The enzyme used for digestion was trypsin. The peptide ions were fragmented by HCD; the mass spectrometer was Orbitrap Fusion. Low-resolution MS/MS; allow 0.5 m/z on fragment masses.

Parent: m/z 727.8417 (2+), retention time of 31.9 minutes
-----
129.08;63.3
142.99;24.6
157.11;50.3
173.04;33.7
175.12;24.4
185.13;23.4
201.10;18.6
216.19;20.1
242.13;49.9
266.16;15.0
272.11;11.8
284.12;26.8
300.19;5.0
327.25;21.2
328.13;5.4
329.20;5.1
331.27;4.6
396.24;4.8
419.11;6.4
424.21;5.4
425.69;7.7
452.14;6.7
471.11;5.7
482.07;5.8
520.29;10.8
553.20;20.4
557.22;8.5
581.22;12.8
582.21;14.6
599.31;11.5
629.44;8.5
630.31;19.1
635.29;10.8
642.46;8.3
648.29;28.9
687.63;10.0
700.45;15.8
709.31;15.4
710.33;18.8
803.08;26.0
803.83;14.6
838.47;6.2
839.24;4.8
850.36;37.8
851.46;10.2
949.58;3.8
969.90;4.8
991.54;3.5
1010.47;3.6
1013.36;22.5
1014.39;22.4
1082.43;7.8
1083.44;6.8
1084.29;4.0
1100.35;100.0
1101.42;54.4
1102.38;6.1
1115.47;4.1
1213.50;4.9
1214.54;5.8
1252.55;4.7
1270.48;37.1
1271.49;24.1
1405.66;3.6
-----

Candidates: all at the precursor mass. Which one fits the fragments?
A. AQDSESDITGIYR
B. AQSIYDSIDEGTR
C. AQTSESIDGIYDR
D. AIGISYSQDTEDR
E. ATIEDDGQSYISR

Option D, AIGISYSQDTEDR.

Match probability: 99%
Fragment assignments:
y9	1100.35
y9 isotope	1101.42
a2 or y1-18	157.11
b3	242.13
y7	850.36
y11	1270.48
y1	175.12
y11 isotope	1271.49
b2	185.13
y8	1013.36
a4	327.25
y2-18	272.11
y4	520.29
y5	635.29
y7 isotope	851.46
y9-18	1082.43
y7^2+	425.69
y3	419.11
b5-18	424.21
y10	1213.50